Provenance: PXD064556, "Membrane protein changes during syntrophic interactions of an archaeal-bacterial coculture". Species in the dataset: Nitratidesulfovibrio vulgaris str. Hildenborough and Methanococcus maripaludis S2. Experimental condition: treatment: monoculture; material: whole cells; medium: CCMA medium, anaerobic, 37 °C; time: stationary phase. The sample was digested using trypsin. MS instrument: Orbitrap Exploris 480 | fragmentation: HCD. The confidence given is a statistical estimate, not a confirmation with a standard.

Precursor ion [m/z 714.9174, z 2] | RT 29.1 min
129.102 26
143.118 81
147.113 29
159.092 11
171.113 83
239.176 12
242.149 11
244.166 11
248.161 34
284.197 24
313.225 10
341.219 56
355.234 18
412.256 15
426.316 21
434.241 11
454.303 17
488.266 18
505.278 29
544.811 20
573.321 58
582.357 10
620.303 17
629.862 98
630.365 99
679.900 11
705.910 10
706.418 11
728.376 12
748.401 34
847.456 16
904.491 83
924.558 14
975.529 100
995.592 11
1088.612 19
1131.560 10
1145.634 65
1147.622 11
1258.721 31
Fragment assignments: y1 +K 147.11, y2 +T 248.16, y3 +W 434.24, y4 +A 505.28, y5 +D 620.30, y6 +K 748.40, y8 +GV 904.49, y9 +A 975.53, y9 2+ 488.27, y10 +L 1088.61, y10 2+ 544.81, y11 +G 1145.63, y11 2+ 573.32, y12 +L 1258.72, y12 2+ 629.86, b2 +AV 171.11, b3 +L 284.20, b4 +G 341.22, b5 +L 454.30, b7 +AG 582.36, b10 +VKD 924.56, b11 +A 995.59, y1-H2O 129.10, a2 143.12, a4 313.23, parent-H2O 2+ 705.91, int. GLA 242.15, int. LGLA 355.23, W immonium 159.09, y12 2+ 13C 630.37, parent-H2O 2+ 13C 706.42
Ranked matches:
1. AVLGLAGVKDAWTK | secure, 99%
PTMs: none
Share of listed intensity explained: 91%
Bond coverage: 12 of 13
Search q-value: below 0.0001
Measured neutral mass: 1427.820 Da
Stretches of unproven order: A1-V2